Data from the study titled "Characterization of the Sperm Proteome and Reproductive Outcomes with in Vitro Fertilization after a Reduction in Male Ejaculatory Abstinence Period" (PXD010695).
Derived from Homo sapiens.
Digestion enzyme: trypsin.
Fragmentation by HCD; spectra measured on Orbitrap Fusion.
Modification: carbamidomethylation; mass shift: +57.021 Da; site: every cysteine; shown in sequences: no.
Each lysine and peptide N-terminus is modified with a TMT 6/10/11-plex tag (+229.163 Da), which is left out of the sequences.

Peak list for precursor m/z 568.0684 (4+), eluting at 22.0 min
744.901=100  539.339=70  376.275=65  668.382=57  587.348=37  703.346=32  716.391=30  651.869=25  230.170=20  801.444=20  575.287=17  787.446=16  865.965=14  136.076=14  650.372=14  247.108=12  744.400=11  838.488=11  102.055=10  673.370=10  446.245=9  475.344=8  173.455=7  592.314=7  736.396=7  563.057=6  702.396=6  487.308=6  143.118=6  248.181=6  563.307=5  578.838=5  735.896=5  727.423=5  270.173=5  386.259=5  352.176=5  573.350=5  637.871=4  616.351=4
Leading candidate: SEEQLKEEGIEYK
Probability: 99%
Modified residues: only the fixed ones | Formula: C92[13C]12H168N19[15N]3O33 | Calculated monoisotopic mass: 2268.2458 Da | Precursor error: -0.6 ppm | Explained intensity: 84% | Bonds covered: 11 of 12 | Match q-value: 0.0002 | Protein's organism: Homo sapiens
Matched peaks: 744.901 [b9++], 539.339 [y2], 376.275 [y1], 668.382 [y3], 587.348 [b6++], 703.346 [b4], 716.391 [b8++], 651.869 [b7++], 230.170 [tag ion], 801.444 [b10++], 575.287 [b3], 865.965 [b11++], 136.076 [immonium Y], 650.372 [y3-H2O], 838.488 [y5], 102.055 [immonium E], 673.370 [internal KEEG], 446.245 [b2], 736.396 [b9-H2O++ 13C], 487.308 [internal KE], 578.838 [b6-NH3++], 735.896 [b9-H2O++], 727.423 [y8++], 270.173 [y2++], 616.351 [internal KEE]